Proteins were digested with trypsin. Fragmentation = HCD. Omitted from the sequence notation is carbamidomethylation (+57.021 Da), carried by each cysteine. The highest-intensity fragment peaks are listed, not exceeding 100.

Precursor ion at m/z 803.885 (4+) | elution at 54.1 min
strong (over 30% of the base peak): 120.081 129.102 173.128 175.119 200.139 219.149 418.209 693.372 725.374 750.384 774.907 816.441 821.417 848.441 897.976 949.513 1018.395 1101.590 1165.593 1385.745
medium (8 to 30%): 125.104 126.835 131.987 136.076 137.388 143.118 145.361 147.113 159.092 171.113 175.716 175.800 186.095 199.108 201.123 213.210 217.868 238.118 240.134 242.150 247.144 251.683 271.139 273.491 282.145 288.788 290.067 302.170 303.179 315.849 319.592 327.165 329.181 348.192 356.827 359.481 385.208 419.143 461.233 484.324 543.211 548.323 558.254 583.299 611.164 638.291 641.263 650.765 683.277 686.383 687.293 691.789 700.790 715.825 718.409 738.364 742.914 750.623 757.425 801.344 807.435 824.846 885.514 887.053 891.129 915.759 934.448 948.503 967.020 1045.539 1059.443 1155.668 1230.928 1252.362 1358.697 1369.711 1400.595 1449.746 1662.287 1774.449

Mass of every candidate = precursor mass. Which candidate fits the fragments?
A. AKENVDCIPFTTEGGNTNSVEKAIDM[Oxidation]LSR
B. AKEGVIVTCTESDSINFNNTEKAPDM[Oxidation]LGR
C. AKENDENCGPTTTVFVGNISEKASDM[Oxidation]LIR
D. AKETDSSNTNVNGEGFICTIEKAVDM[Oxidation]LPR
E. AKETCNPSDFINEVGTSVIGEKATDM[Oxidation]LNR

C: AKENDENCGPTTTVFVGNISEKASDM[Oxidation]LIR. b and y ions that find a matching peak: 6 for A, 3 for B, 19 for C, 4 for D and 6 for E.

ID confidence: 0.99
Annotated peaks: y1 +R (175.12) | y4 +M[Oxidation]LI (548.32) | y6 +SD (750.38) | y7 +A (821.42) | y8 +K (949.51) | y10 +SE (1165.59) | y10^2 (583.30) | y13 +GNI (1449.75) | y13^2 (725.37) | y14^2 +V (774.91) | y15^2 +F (848.44) | y16^2 +V (897.98) | y17^2 +T (948.50) | b2 +AK (200.14) | b3 +E (329.18) | b5 +ND (558.25) | b6 +E (687.29) | b7 +N (801.34) | b9 +CG (1018.40) | y4-CH4SO (484.32) | y6-CH4SO (686.38) | y7-CH4SO (757.43) | y8-CH4SO (885.51) | y10-CH4SO (1101.59) | y13-CH4SO (1385.75) | y13-CH4SO^2 (693.37) | y15-CH4SO^2 (816.44) | b12-NH3^2 (650.77) | b13-H2O^2 (700.79) | internal VGN (271.14) | internal TTV (302.17) | internal TVF (348.19) | internal FVGN (418.21) | imm(F) (120.08)